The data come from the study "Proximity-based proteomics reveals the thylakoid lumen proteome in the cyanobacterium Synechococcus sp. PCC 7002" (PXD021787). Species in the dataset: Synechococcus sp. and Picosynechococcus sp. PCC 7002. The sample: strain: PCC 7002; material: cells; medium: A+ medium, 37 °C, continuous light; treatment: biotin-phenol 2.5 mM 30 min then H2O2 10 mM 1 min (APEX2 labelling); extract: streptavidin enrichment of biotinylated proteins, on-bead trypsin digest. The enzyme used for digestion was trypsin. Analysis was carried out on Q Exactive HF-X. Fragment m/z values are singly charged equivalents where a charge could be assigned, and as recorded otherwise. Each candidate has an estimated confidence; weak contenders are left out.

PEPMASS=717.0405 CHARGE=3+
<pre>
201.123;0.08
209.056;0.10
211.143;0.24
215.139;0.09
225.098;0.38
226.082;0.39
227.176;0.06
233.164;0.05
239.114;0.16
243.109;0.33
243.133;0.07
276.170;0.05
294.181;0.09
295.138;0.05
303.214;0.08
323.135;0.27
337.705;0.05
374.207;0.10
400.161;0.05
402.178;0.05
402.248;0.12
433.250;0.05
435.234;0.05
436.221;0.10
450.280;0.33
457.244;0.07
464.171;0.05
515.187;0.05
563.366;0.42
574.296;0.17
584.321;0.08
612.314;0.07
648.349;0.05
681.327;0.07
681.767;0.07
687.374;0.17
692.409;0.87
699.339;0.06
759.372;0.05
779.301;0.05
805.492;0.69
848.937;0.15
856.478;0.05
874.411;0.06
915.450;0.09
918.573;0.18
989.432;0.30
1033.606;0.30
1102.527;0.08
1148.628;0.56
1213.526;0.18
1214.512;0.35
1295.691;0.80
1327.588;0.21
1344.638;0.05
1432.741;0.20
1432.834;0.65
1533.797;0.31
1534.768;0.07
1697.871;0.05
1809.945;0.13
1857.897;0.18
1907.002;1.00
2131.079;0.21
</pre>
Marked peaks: 303.214: y2 +KR, 450.280: y3 +F, 563.366: y4 +I, 692.409: y5 +E, 805.492: y6 +I, 918.573: y7 +I, 1033.606: y8 +D, 1148.628: y9 +D, 1295.691: y10 +F, 648.349: y10^2, 1432.741: y11 +H, 1533.797: y12 +T, 848.937: y13^2 +Y, 1809.945: y14 +L, 1907.002: y15 +P, 243.109: b2 +QN, 433.250: y3-NH3, 337.705: y5-H2O^2, 225.098: b2-H2O, 226.082: b2-NH3, 323.135: b3-NH3, 435.234: b4-H2O, 436.221: b4-NH3, 699.339: b6-H2O, 1213.526: b10-H2O, 1214.512: b10-NH3, 1327.588: b11-NH3, 915.450: b15-NH3^2, 211.143: int(PL), 215.139: int(IE-CO), 227.176: int(II), 239.114: int(TH), 243.133: int(IE), 276.170: int(FK), 374.207: int(PLY), 400.161: int(HFD), 402.178: int(YTH), 515.187: int(HFDD), 612.314: int(PLYTH)
Possible peptides: {"QNPLYTHFDDIIEIFKR": "99%"}
Mods: none
Formula: C100H149N25O28
Share of listed intensity explained: 76%
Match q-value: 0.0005
Stretches of unproven order: Q1-N2, K16-R17